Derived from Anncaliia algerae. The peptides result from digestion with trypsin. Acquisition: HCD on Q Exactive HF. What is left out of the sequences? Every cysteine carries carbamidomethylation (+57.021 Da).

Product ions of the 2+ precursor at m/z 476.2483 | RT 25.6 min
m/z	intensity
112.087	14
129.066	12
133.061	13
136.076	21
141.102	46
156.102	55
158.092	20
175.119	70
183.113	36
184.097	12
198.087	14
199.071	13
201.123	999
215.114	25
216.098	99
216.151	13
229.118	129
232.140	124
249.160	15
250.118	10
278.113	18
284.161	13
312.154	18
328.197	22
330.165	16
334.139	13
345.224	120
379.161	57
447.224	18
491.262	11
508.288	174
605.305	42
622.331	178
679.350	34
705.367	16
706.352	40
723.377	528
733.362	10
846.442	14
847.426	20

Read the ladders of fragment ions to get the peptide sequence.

The precursor at m/z 476.2483, charge 2+, has a neutral mass of 950.482 Da.

Series: y; read from: C-terminus; start: water plus a proton (19.018):
y1 175.119: +156.101 = R
y2 232.140: +57.021 = G
y3 345.224: +113.084 = L/I
y4 508.288: +163.064 = Y
y5 622.331: +114.043 = N
y6 723.377: +101.046 = T
From the last y ion to the intact peptide (MH+): 228.11 = a gap that may be D + L/I, or E + V, or M + P (this step gives no order)

b series | from N-terminus | start H+ (1.007):
b2 229.118: +228.111 = a gap that may be D + L/I, or E + V, or M + P (this step gives no order)
b3 330.165: +101.047 = T

These steps get as far as [228.111]TNYLGR, leaving the gaps open. Each L may be isoleucine.

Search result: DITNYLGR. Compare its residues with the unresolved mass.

- DI: calculated 228.111, observed 228.111
The peptide's calculated mass is 950.482 Da.

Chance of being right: 99%
Interpreted peaks:
175.119,y_1
232.140,y_2
345.224,y_3
508.288,y_4
622.331,y_5
723.377,y_6
229.118,b_2
330.165,b_3
158.092,y_1-NH3
215.114,y_2-NH3
328.197,y_3-NH3
491.262,y_4-NH3
605.305,y_5-NH3
705.367,y_6-H2O
706.352,y_6-NH3
312.154,b_3-H2O
201.123,a_2
198.087,int TN-H2O
216.098,int TN
250.118,int NY-CO
278.113,int NY
379.161,int TNY
112.087,Imm-R-NH3
136.076,Imm-Y